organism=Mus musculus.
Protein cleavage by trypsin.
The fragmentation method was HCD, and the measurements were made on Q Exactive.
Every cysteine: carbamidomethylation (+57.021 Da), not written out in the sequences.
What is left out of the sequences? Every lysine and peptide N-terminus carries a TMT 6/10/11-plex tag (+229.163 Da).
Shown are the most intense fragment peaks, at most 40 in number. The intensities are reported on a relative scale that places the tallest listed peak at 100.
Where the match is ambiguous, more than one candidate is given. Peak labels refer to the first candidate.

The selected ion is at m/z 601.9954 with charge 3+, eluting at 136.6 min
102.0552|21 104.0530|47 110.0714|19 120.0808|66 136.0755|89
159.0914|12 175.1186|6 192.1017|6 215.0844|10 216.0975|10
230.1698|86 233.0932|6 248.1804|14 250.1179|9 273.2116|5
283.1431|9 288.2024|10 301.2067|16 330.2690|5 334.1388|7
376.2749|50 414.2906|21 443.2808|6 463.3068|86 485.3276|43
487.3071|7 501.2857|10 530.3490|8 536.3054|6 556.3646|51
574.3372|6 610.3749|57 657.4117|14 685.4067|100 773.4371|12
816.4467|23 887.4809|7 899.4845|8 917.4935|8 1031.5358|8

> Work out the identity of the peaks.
{"376.2749": "y1 +K", "463.3068": "y2 +S", "610.3749": "y3 +F", "773.4371": "y4 +Y", "887.4809": "y5 +N", "301.2067": "b1 +A", "414.2906": "b2 +L", "485.3276": "b3 +A", "556.3646": "b4 +A", "685.4067": "b5 +E", "816.4467": "b6 +M", "917.4935": "b7 +T", "1031.5358": "b8 +N", "899.4845": "b7-18", "273.2116": "a1", "657.4117": "a5", "215.0844": "internal MT-18", "216.0975": "internal TN", "233.0932": "internal MT", "102.0552": "imm(E)", "104.0530": "imm(M)", "120.0808": "imm(F)", "136.0755": "imm(Y)", "230.1698": "cleaved tag"}

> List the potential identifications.
ALAAEMTNYFSK
Match confidence: 99%